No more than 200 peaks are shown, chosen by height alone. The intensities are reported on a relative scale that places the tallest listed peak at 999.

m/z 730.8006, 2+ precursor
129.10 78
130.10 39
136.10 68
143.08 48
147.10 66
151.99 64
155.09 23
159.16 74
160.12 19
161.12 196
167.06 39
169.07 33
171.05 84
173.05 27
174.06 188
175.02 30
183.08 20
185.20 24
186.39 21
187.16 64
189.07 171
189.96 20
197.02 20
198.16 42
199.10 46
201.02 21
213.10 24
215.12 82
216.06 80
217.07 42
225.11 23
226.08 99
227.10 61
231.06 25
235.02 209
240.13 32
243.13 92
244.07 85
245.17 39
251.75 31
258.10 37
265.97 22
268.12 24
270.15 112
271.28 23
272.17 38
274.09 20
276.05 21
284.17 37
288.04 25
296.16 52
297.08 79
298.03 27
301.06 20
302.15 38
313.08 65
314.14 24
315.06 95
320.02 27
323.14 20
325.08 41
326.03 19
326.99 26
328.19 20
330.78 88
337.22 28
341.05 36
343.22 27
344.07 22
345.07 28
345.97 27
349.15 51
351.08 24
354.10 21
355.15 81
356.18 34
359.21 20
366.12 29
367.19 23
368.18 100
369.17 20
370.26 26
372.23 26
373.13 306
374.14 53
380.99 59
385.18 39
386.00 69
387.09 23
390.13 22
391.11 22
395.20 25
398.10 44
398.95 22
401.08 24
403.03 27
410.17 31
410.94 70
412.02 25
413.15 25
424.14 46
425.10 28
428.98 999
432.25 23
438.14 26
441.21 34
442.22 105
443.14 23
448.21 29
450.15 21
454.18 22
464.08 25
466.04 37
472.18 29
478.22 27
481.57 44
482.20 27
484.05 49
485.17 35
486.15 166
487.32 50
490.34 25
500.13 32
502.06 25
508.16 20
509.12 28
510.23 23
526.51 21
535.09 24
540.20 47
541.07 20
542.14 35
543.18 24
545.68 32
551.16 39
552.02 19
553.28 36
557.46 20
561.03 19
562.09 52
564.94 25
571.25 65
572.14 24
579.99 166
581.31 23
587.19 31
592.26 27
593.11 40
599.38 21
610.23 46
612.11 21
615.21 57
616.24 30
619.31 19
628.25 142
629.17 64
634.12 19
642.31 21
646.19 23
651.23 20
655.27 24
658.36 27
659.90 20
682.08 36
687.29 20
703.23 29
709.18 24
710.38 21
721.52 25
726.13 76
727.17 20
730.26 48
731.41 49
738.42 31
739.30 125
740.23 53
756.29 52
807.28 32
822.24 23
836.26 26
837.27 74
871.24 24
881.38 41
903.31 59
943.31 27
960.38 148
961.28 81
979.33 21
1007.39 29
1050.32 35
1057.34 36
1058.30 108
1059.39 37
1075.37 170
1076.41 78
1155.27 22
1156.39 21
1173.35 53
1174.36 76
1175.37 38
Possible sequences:
#1 TSVDGFQGES(ph)PEK (almost certain)
Mods: phosphorylation on S10 | Mass error: -0.1 ppm | Explained intensity: 23% | Bond coverage: 7 of 12 | From protein: Chromodomain Y-like protein (Cdyl, Q9WTK2) | Organism: Mus musculus | Precursor neutral mass: 1459.587 Da | Order not fixed by the main ion series: T1-S2, G5-E9
Labelled peaks: 373.13 y3+, 161.12 a2+, 189.07 b2+, 1075.37 y10-H3PO4+, 960.38 y9-H3PO4+, 628.25 y6-H3PO4+, 270.15 b3-H2O+, 1058.30 y9+, 442.22 y4-H3PO4+ or b5-H2O+, 171.05 b2-H2O+, 355.15 y3-H2O+, 961.28 y9-H3PO4+ isotope, 1076.41 y10-H3PO4+ isotope, 147.10 y1+, 571.25 y5-H3PO4+, 629.17 y6-H3PO4+ isotope, 374.14 y3+ isotope, 1173.35 y10+, 756.29 y7-H3PO4+, 540.20 y4+, 1059.39 y9+ isotope, 403.03 b4+, 288.04 b3+, 572.14 y5-H3PO4+ isotope, 276.05 y2+, 541.07 y4+ isotope

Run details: Biological source: Mus musculus. The instrument in this experiment was Orbitrap Fusion Lumos. Fragment masses are of low resolution, good to about 0.5 m/z.